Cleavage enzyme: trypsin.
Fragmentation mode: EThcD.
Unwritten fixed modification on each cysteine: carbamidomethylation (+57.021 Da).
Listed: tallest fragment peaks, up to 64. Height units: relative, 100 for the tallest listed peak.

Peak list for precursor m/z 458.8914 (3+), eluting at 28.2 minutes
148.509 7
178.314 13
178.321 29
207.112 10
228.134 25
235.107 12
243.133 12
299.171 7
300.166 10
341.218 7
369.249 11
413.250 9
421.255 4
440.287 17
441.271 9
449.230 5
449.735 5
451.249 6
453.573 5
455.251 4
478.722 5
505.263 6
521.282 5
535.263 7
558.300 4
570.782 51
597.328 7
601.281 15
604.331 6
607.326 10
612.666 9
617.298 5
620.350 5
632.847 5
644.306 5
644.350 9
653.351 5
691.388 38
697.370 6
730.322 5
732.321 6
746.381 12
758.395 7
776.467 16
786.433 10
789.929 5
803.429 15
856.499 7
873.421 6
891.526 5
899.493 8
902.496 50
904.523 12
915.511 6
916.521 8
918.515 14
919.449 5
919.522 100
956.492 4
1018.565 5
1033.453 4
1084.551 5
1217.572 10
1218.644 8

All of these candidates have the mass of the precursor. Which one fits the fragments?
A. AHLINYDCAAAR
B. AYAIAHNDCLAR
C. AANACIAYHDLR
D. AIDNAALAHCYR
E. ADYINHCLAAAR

AYAIAHNDCLAR, choice B.

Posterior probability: 0.99
Explained peaks: 570.782 = y10++, 235.107 = b2+, 207.112 = a2+, 1217.572 = c11+, 644.350 = c6+, 535.263 = y9++, 758.395 = c7+, 873.421 = c8+, 732.321 = z6+, 478.722 = y8++, 644.306 = z11++, 1033.453 = c9+
Apparently also in the isolation window: VQAVQAFR [z=2] - 228.134 = b2+, 299.171 = b3+, 521.282 = y4+, 620.350 = y5+, 691.388 = y6+